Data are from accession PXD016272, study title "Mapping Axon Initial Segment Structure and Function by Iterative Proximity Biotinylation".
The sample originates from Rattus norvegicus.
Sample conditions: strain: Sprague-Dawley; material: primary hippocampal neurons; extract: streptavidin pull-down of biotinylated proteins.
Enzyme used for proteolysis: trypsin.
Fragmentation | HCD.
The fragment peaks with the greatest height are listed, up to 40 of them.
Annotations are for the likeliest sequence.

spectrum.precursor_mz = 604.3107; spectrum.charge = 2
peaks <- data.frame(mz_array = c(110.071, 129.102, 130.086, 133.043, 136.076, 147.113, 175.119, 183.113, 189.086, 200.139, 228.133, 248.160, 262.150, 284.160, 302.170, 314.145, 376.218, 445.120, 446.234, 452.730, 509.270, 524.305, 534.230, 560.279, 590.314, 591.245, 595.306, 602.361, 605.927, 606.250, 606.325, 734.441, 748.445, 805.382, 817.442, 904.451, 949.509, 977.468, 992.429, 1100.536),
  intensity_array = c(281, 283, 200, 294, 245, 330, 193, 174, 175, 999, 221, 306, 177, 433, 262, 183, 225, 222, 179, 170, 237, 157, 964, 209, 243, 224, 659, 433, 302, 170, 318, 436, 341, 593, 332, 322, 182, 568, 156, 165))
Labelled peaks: 147.113 -> y1 +K, 248.160 -> y2 +T, 524.305 -> y4 +YI, 734.441 -> y6 +PL, 314.145 -> b3 +QAN, 129.102 -> y1-H2O, 130.086 -> y1-NH3, 595.306 -> prec-H2O++, 133.043 -> imm(C(cam)), 136.076 -> imm(Y)
Putative IDs: {"QANC[Carbamidomethyl]PLYITK": "99%"}
Chemical formula: C53H86N14O16S
Monoisotopic mass: 1206.6067 Da
Intensity explained: 25%
Bond coverage: 5 of 9
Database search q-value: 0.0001
Protein match: Dihydropyrimidinase-related protein 4 (Dpysl4, Q62951)
Protein positions: 237-246
Protein's organism: Rattus norvegicus
Residues the ladder does not order: Q1-N3, P5-L6, Y7-I8